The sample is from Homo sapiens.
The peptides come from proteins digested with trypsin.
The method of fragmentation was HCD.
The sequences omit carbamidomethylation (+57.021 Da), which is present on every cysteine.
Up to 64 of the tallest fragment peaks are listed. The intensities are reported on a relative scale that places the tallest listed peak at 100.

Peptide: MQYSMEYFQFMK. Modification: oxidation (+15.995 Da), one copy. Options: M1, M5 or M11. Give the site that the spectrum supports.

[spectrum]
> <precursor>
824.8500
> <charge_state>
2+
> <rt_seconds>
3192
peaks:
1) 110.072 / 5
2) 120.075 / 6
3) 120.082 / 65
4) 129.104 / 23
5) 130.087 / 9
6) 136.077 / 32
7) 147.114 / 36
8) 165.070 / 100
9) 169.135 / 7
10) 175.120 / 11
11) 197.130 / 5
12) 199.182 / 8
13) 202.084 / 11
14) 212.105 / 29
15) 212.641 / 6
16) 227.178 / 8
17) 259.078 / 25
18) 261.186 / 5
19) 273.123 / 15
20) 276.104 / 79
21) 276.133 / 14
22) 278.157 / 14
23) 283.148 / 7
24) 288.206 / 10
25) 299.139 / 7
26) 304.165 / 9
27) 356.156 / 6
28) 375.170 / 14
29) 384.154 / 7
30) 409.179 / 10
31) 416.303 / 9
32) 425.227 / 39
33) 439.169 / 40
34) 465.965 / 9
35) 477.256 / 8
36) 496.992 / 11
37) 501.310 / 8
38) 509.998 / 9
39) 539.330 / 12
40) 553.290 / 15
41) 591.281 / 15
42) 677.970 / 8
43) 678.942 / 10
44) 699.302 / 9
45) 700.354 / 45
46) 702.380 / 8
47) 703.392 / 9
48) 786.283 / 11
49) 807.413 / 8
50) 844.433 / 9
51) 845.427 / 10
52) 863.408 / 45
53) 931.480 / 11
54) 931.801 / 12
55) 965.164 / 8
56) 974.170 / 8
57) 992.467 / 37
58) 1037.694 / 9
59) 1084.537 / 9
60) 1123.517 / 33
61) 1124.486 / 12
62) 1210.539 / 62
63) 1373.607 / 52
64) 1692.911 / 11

The fragment evidence, b2 at 276.104, y9 at 1210.539 and y10 at 1373.607, agrees with M1 but not with M5. Supporting ion data: b2 at 276.104, y9 at 1210.539 and y10 at 1373.607. Fit: M1, not M11. M1 is the modified position, so the peptide reads M[Oxidation]QYSMEYFQFMK.

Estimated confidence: 99%
Peak identities: 120.082 immonium F, 129.104 y1-H2O, 130.087 y1-NH3, 136.077 immonium Y, 147.114 y1, 212.105 b2-CH4SO, 259.078 b2-NH3, 276.104 b2, 278.157 y2, 375.170 b3-CH4SO, 425.227 y3, 439.169 b3, 553.290 y4, 700.354 y5, 786.283 b6, 863.408 y6, 992.467 y7, 1123.517 y8, 1210.539 y9, 1373.607 y10